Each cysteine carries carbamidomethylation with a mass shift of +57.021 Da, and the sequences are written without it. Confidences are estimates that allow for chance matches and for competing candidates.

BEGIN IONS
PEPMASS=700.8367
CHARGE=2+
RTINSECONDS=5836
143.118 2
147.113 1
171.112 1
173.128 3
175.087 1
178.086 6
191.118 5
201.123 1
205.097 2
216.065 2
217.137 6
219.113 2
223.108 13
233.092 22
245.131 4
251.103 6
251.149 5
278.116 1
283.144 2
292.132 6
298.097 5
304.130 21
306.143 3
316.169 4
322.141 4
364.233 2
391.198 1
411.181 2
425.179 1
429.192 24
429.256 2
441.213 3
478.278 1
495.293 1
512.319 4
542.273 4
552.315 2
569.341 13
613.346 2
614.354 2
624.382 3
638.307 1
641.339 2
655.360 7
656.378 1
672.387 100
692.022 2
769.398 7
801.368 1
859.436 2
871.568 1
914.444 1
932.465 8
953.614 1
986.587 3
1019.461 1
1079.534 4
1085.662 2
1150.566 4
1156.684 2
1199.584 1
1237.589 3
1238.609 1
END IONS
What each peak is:
a2 223.108
b2-H2O 233.092
b2 251.103
y2 292.132
b3-H2O 304.130
internal SAF 306.143
b3 322.141
internal LLH 364.233
internal YNL 391.198
y3-H2O 411.181
internal FYN 425.179
y3 429.192
internal NLLH 478.278
y4 542.273
y5 655.360
y6 769.398
y7 932.465
y8 1079.534
y9 1150.566
Likeliest peptide: YSAFYNLLHCL, 0.99
Formula: C66H93N15O17S
Theoretical neutral mass: 1399.6595 Da
Intensity explained: 39%
Cleavages seen: 8 of 10
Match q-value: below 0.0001

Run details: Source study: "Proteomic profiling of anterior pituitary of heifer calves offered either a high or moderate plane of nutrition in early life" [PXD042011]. Taxonomy: Bos taurus. Recorded for this sample: material: anterior pituitary; treatment: high plane of nutrition; time: 21 weeks of age. Enzymatic digestion was performed using trypsin. Instrument: Q Exactive HF; fragmentation: HCD.